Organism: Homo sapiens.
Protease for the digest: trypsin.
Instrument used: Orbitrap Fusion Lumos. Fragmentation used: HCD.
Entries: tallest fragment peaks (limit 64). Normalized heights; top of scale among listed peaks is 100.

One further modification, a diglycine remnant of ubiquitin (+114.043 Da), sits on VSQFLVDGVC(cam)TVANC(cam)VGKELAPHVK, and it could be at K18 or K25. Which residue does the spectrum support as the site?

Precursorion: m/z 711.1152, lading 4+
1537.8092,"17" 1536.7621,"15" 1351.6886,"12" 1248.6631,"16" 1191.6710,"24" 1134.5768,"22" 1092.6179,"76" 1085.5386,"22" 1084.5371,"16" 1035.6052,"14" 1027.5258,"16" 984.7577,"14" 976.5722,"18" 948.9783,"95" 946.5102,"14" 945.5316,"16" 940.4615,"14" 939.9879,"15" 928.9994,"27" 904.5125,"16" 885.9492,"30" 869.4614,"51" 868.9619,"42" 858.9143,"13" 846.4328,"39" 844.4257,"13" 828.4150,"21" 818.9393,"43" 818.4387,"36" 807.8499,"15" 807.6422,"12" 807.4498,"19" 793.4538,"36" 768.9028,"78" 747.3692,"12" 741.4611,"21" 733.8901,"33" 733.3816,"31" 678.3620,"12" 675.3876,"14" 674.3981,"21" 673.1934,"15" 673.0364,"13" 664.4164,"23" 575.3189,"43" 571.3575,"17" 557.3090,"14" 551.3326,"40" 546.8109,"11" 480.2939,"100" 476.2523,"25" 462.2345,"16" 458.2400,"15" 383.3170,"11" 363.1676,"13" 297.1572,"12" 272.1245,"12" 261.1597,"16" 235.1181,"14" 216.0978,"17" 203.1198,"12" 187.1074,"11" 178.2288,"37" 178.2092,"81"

What is seen for y4 at 480.2939, y5 at 551.3326 and y7 at 793.4538 fits K18 and does not fit K25. Modification site K18, peptide VSQFLVDGVC(cam)TVANC(cam)VGK(gg)ELAPHVK.

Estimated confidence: very high
Identified fragments: [(187.1074, "b2"), (216.0978, "int. SQ"), (235.1181, "int. PH"), (261.1597, "int. FL"), (272.1245, "int. VDG"), (297.1572, "b3-H2O"), (363.1676, "int. SQF"), (462.2345, "b4"), (476.2523, "int. SQFL"), (480.2939, "y4"), (546.8109, "y9²⁺"), (551.3326, "y5"), (557.3090, "b5-H2O"), (575.3189, "b5"), (664.4164, "y6"), (674.3981, "b6"), (733.3816, "y12²⁺"), (733.8901, "y12²⁺ iso1"), (768.9028, "y13²⁺"), (793.4538, "y7"), (818.4387, "y14²⁺"), (818.9393, "y14²⁺ iso1"), (828.4150, "b8-H2O"), (846.4328, "b8"), (868.9619, "y15²⁺"), (869.4614, "y15²⁺ iso1"), (940.4615, "y16-NH3²⁺"), (948.9783, "y16²⁺"), (1035.6052, "y8"), (1084.5371, "y19²⁺"), (1092.6179, "y9"), (1191.6710, "y10")]